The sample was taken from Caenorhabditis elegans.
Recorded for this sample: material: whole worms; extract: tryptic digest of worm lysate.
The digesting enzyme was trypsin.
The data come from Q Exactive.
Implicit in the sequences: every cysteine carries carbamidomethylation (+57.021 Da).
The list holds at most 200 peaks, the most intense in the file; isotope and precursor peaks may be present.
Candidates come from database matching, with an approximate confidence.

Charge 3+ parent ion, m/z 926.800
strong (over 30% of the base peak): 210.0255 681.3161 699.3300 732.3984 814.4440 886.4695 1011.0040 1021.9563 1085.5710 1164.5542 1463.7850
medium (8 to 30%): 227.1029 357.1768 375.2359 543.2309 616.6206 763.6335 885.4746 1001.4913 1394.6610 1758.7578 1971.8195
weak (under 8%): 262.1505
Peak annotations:
- 262.1505: y2
- 375.2359: y3
- 1085.5710: y9
- 1463.7850: y13
- 732.3984: y13++
- 357.1768: b3
- 1001.4913: y18-H2O++
Candidate: LNELASMPEDQSPPALPLSFEHISR - 60% / anything else - 40%